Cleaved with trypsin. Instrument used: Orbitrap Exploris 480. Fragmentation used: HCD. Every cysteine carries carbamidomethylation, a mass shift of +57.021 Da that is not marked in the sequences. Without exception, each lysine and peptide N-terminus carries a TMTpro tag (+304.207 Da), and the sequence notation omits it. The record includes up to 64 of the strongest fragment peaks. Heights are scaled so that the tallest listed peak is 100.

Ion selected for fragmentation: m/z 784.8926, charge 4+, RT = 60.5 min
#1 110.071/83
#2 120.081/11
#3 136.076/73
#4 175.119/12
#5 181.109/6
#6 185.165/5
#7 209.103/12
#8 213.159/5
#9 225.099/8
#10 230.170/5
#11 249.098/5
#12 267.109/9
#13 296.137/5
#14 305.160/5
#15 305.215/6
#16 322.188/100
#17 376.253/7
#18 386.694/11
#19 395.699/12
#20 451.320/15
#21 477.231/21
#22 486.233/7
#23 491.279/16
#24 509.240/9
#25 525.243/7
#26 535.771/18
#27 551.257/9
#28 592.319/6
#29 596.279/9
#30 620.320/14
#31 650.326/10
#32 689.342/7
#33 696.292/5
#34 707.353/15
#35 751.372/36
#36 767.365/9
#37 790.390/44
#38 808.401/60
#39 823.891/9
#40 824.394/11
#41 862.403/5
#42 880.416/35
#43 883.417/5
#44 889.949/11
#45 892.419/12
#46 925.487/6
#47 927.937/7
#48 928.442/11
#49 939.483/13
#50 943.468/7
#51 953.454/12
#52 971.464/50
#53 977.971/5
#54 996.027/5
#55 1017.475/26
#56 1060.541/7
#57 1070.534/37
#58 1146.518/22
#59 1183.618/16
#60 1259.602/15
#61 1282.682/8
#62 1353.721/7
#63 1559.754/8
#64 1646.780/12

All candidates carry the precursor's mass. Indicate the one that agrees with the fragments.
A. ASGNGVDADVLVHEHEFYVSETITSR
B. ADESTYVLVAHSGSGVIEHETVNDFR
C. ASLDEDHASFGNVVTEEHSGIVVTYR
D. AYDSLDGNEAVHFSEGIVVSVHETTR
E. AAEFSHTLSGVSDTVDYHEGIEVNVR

Final answer: B, ADESTYVLVAHSGSGVIEHETVNDFR. The matched b and y ions number 2 for A, 29 for B, 4 for C, 3 for D and 3 for E.

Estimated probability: 99%
Peak identities: immonium H at 110.071 | immonium F at 120.081 | immonium Y at 136.076 | y1 at 175.119 | int. AH-CO at 181.109 | int. VL-CO at 185.165 | int. AH at 209.103 | int. VL at 213.159 | int. HS at 225.099 | int. EH-H2O at 249.098 | int. EH at 267.109 | int. AHS at 296.137 | y2-NH3 at 305.160 | tag ion at 305.215 | y2 at 322.188 | b1 at 376.253 | b2 at 491.279 | y8^2 at 509.240 | y4 at 551.257 | b3 at 620.320 | y5 at 650.326 | b4-H2O at 689.342 | b4 at 707.353 | y6 at 751.372 | b5-H2O at 790.390 | b5 at 808.401 | y15^2 at 823.891 | y15^2 iso1 at 824.394 | y7-H2O at 862.403 | y7 at 880.416 | y16-H2O^2 at 883.417 | b15^2 at 889.949 | y16^2 at 892.419 | y17^2 at 927.937 | y17^2 iso1 at 928.442 | b16^2 at 939.483 | a6 at 943.468 | b6-H2O at 953.454 | b6 at 971.464 | b17^2 at 996.027 | y8 at 1017.475 | b18^2 at 1060.541 | b7 at 1070.534 | y9 at 1146.518 | b8 at 1183.618 | y10 at 1259.602 | b9 at 1282.682 | b10 at 1353.721 | y14 at 1559.754 | y15 at 1646.780